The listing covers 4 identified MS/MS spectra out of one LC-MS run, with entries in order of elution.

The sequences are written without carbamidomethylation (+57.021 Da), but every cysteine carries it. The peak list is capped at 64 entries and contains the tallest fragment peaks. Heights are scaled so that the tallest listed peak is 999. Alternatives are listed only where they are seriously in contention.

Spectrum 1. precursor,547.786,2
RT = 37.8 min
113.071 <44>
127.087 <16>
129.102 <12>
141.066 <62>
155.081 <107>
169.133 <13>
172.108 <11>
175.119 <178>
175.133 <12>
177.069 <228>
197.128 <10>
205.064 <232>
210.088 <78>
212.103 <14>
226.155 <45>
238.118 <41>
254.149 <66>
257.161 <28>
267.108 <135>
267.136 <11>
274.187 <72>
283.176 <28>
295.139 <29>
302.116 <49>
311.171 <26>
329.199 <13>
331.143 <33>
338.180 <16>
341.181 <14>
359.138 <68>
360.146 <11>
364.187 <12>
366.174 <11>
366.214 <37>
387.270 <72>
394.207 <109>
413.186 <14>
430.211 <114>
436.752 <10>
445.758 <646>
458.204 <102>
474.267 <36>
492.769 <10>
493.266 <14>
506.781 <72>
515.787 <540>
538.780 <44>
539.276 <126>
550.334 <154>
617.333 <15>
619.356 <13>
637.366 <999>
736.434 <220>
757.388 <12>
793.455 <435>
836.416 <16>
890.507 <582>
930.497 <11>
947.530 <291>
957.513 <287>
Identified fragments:
  127.087 int(GP-CO)
  141.066 b2-CH4SO
  155.081 int(GP)
  175.119 y1
  177.069 a2
  205.064 b2
  212.103 int(GPG)
  238.118 b3-CH4SO
  254.149 int(PGV)
  257.161 y2-NH3
  274.187 y2
  295.139 b4-CH4SO
  302.116 b3
  311.171 int(GPGV)
  331.143 a4
  341.181 int(PGVS)
  359.138 b4
  364.187 int(SYL)
  387.270 y3
  394.207 b5-CH4SO
  430.211 a5
  436.752 y8-H2O^2
  445.758 y8^2
  458.204 b5
  474.267 y9^2
  515.787 p-CH4SO^2
  538.780 p-H2O^2
  539.276 p-NH3^2
  550.334 y4
  619.356 y5-H2O
  637.366 y5
  736.434 y6
  757.388 b8-CH4SO
  793.455 y7
  890.507 y8
  930.497 y9-NH3
  947.530 y9
Interpretation: M(+15.99)GPGVSYLVR
Confidence in the match: 99%
Monoisotopic mass: 1093.5590 Da | Bond coverage: 9 of 9

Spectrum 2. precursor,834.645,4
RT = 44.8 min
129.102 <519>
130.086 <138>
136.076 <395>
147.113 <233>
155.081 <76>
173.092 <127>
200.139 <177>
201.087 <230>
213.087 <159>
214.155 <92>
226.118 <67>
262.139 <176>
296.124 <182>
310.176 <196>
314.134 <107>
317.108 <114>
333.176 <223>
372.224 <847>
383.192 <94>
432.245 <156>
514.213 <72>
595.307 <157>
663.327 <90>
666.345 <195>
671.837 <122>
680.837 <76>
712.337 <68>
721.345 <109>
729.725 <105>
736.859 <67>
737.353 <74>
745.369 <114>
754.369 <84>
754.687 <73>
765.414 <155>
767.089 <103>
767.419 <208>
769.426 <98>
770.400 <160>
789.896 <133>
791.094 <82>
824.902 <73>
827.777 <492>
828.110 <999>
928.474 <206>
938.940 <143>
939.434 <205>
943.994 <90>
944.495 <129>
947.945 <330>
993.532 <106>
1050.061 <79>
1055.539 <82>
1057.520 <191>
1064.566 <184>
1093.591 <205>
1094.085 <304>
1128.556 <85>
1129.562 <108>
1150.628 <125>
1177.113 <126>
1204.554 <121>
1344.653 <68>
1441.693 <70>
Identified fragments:
  136.076 Imm-Y
  214.155 a2
  262.139 y2
  296.124 int(PDT-H2O)
  314.134 int(PDT)
  317.108 int(SGGD)
  333.176 y3
  432.245 y4
  514.213 int(PDTAE)
  595.307 y5
  666.345 y6
  671.837 b12-H2O^2
  680.837 b12^2
  712.337 y13-H2O^2
  721.345 y13^2
  745.369 b13-H2O^2
  765.414 y7
  789.896 b14^2
  824.902 b15-NH3^2
  928.474 y8
  938.940 b18-H2O^2
  939.434 b18-NH3^2
  947.945 b18^2
  1057.520 y9
  1128.556 y10
  1129.562 y10 M+1
  1204.554 b23^2
  1441.693 y13
Interpretation: QIIANHHMQSISFASGGDPDTAEYVAYVAKD
Confidence in the match: 90%
Monoisotopic mass: 3334.5565 Da | Bond coverage: 12 of 30

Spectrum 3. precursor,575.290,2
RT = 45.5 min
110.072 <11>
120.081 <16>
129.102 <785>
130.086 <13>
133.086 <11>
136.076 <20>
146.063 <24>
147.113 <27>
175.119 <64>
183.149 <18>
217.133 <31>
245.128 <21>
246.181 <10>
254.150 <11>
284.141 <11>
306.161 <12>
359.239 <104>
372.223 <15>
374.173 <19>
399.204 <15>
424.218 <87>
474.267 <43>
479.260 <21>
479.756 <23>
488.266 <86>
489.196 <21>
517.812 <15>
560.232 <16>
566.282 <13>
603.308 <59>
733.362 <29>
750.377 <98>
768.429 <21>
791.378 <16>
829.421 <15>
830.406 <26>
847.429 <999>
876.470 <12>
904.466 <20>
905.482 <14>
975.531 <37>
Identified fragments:
  120.081 Imm-F
  175.119 y1
  217.133 int(PF-CO)
  245.128 int(PF)
  359.239 y3
  374.173 int(PFE)
  424.218 y7^2
  474.267 y4
  479.260 y8-H2O^2
  479.756 y8-NH3^2
  488.266 y8^2
  489.196 int(PFED)
  560.232 int(PFEDA)
  566.282 p-H2O^2
  603.308 y5
  750.377 y6
  829.421 y7-H2O
  830.406 y7-NH3
  847.429 y7
  975.531 y8
Interpretation: (+43.01)-MKPFEDALR
Confidence in the match: 99%
Monoisotopic mass: 1148.5648 Da | Bond coverage: 7 of 8

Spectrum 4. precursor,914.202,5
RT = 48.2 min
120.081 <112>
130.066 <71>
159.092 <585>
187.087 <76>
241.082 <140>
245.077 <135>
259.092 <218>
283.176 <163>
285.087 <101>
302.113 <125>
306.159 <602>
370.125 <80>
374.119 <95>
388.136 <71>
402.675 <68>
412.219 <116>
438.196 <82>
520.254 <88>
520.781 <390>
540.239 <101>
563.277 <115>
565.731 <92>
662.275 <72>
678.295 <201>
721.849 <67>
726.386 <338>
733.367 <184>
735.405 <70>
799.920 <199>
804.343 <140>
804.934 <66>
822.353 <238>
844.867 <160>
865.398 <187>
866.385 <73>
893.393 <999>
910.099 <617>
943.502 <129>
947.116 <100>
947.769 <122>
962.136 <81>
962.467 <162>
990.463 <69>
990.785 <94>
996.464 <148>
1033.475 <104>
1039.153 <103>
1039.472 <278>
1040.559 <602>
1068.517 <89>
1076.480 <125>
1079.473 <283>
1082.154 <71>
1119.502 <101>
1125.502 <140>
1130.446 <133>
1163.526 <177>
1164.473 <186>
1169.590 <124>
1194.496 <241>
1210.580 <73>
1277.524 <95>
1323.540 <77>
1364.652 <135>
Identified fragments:
  120.081 Imm-F
  159.092 Imm-W
  241.082 int(EE-H2O)
  245.077 int(DE)
  259.092 int(EE)
  283.176 int(PGK)
  302.113 int(WD)
  306.159 y2
  370.125 int(EEE-H2O)
  374.119 int(DEE)
  388.136 int(EEE)
  402.675 b8-H2O^2
  412.219 int(PGKE)
  438.196 b9-H2O^2
  520.254 y4
  520.781 y10^2
  540.239 b10^2
  563.277 b5
  662.275 b12^2
  726.386 y14^2
  733.367 y7
  799.920 y15^2
  804.343 b8-H2O
  822.353 b8
  865.398 a9
  893.393 b9
  910.099 y24^3
  943.502 y9
  1040.559 y10
  1068.517 y19-H2O^2
  1079.473 b10
  1082.154 y28^3
  1169.590 y11
  1194.496 b11
  1323.540 b12
  1364.652 y24^2
Interpretation: RMAGFDGSAWDEEEEEPPDHQYYNDFPGKEPPLGGVVDMR
Confidence in the match: 90%
Monoisotopic mass: 4565.9805 Da | Bond coverage: 15 of 39

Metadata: Biological source: Homo sapiens. Fragmentation was done with HCD.